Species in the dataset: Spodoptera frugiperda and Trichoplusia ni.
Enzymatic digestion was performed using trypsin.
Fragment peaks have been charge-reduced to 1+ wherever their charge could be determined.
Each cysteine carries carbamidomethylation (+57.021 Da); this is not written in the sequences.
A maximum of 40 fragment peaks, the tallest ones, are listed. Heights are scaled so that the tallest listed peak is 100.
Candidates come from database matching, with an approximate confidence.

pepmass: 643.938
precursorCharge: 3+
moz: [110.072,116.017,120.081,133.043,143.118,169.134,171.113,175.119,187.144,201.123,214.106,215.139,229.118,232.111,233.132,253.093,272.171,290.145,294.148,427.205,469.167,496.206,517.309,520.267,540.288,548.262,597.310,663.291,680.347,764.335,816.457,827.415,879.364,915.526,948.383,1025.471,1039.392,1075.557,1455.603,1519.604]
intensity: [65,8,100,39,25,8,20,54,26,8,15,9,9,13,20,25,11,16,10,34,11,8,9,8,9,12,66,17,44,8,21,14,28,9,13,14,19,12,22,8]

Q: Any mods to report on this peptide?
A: Yes. Modification entry: cyclisation to pyroglutamate on the N-terminus and oxidation on M10.

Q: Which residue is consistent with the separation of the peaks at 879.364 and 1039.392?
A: The match is cysteine (C) with carbamidomethylation: gap 160.028, residue mass 160.031.

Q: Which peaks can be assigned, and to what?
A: [(175.119, "y1 +R"), (290.145, "y2 +D"), (427.205, "y3 +H"), (214.106, "y3++"), (540.288, "y4 +L"), (597.310, "y5 +G"), (1519.604, "y12"), (548.262, "b4"), (663.291, "b5 +D"), (764.335, "b6 +T"), (879.364, "b7 +D"), (1039.392, "b8 +C"), (680.347, "y6-CH4SO"), (827.415, "y7-CH4SO"), (1455.603, "y12-CH4SO"), (520.267, "a4"), (143.118, "GL-CO internal"), (171.113, "GL internal"), (253.093, "HD internal"), (469.167, "HDTD internal"), (110.072, "immonium H"), (120.081, "immonium F"), (133.043, "immonium C(cam)")]

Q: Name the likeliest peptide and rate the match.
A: [Gln->pyro-Glu]-QWIHDTDCFM[Oxidation]GLHDR
Certainty: 0.99
Competing matches: none

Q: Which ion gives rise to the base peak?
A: The ion observed at m/z 120.081 is immonium F. It represents the immonium ion of phenylalanine.

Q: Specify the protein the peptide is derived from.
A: Importin-7 isoform X1 (LOC118279335, A0A9R0DII1, Spodoptera frugiperda), residues 818 to 832; number of other genes with the same peptide: 1.

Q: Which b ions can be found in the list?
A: b4, b5, b6, b7 and b8.

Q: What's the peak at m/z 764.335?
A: m/z 764.335 corresponds to b6, i.e. the first 6 residues (QWIHDT), charge 1+.